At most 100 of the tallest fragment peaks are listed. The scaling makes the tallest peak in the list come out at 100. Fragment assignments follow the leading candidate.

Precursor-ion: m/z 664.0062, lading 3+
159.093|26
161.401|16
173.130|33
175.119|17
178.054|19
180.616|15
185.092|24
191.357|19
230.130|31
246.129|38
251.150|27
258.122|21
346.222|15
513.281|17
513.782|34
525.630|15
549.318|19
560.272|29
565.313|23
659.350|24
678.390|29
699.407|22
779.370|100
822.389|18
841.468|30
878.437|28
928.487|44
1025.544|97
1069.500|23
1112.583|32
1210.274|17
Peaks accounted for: {"175.119": "y1", "185.092": "int SP", "251.150": "b2", "346.222": "b3-H2O", "513.281": "y8++", "549.318": "b5", "565.313": "y4", "678.390": "y5", "779.370": "b7", "841.468": "y6", "878.437": "b8", "928.487": "y7", "1025.544": "y8", "1112.583": "y9"}
Ranking:
1) HLINADDVSPSYINLYR: 99%
Modifications: none; Calculated monoisotopic mass: 1988.9956 Da; Explained intensity: 56%; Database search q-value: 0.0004; Order not shown by the fragments: H1-L2, I3-A5, N14-Y16

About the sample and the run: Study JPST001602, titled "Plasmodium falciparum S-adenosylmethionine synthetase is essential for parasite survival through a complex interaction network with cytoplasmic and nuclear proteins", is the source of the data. Sample details: organism: Plasmodium falciparum; strain: NF54; extract: streptavidin pull-down of biotinylated proteins; method: nanoLC-MS/MS Orbitrap Exploris 480 DDA positive mode. The digestion used trypsin. For these spectra the fragmentation method was HCD.